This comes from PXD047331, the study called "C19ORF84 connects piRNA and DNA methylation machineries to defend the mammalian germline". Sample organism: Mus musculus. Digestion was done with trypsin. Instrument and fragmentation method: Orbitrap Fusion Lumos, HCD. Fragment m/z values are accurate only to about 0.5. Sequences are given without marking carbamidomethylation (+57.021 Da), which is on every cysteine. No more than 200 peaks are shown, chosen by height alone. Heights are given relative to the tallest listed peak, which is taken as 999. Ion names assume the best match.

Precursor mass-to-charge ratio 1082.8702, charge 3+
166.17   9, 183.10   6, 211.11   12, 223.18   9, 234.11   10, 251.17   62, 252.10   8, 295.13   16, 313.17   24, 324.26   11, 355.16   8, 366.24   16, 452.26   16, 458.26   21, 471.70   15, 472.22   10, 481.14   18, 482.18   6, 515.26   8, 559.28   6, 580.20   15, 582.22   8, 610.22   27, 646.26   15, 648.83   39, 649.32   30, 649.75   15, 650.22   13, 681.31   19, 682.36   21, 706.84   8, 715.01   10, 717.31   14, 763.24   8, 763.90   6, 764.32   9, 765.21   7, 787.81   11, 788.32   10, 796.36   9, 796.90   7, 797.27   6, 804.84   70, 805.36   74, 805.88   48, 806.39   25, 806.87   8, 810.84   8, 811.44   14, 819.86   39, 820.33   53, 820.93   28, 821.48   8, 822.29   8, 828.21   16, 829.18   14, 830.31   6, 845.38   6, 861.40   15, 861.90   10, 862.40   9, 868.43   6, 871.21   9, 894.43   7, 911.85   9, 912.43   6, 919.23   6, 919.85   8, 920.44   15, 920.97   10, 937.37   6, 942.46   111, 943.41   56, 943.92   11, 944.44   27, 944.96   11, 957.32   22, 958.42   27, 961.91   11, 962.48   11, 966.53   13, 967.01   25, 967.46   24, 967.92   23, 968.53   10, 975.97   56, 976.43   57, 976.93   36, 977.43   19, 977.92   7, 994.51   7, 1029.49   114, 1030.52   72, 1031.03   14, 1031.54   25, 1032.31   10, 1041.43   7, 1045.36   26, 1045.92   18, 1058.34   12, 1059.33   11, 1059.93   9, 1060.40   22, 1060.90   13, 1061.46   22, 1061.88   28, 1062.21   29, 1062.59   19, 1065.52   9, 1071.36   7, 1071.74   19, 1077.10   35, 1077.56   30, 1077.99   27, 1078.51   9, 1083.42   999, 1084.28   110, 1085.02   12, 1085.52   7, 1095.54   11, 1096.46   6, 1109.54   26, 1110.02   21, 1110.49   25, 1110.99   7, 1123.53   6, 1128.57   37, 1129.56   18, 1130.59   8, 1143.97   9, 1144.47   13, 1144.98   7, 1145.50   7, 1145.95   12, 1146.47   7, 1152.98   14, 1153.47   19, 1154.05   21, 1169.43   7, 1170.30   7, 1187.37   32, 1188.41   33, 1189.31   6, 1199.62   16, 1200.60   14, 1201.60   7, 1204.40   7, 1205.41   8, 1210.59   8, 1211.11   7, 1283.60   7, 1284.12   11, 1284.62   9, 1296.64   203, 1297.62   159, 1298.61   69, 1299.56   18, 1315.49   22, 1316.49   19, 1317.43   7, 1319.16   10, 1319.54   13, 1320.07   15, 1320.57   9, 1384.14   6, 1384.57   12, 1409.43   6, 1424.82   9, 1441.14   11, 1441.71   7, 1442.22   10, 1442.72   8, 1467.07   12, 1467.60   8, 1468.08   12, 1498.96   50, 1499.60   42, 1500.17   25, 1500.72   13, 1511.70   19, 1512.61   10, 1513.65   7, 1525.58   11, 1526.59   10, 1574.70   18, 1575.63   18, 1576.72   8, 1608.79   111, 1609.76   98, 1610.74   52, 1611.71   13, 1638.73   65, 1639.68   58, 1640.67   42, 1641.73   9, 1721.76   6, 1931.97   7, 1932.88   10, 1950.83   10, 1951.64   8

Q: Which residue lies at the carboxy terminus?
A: Arginine (R)

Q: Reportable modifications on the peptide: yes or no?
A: Yes, the peptide bears oxidation on M7.

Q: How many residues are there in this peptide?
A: Peptide length = 30 residues.

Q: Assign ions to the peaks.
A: 458.26 (y4), 559.28 (y5 +T), 646.26 (y6 +S), 717.31 (y7 +A), 845.38 (y8 +Q), 942.46 (y9 +P), 1029.49 (y10 +S), 1128.57 (y11 +V), 1199.62 (y12 +A), 1296.64 (y13 +P), 648.83 (y13(2+)), 1511.70 (y15 +SQ), 1608.79 (y16 +P), 805.36 (y16(2+)), 861.40 (y17(2+) +L), 1931.97 (y19 +PL), 966.53 (y19(2+)), 1283.60 (y24(2+)), 1319.16 (y25(2+) +A), 1441.14 (y27(2+) +DE), 1498.96 (y28(2+) +D), 1045.36 (y29(3+) +H), 251.17 (b2 +LH), 366.24 (b3 +D), 481.14 (b4 +D), 610.22 (b5 +E), 681.31 (b6 +A), 828.21 (b7 +M(ox)), 957.32 (b8 +E), 1058.34 (b9 +T), 1187.37 (b10 +E), 1315.49 (b11 +K), 1525.58 (b13 +PL), 1638.73 (b14 +L), 820.33 (b14(2+)), 868.43 (b15(2+) +P), 911.85 (b16(2+) +S), 1950.83 (b17 +Q), 976.43 (b17(2+)), 1060.40 (b19(2+) +PA), 1109.54 (b20(2+) +V), 1153.47 (b21(2+) +S), 1169.43 (b10-H2O), 1932.88 (b17-H2O), 223.18 (a2), 1077.10 (prec-H2O(3+)), 482.18 (b4 iso1), 943.41 (y9 iso1), 1129.56 (y11 iso1), 1200.60 (y12 iso1), 1297.62 (y13 iso1), 1316.49 (b11 iso1), 1512.61 (y15 iso1), 1526.59 (b13 iso1), 1609.76 (y16 iso1), 1639.68 (b14 iso1), 1951.64 (b17 iso1)

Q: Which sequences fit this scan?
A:
1. LHDDEAM(ox)ETEKPLLPSQPAVSPQASTPVSR | 99%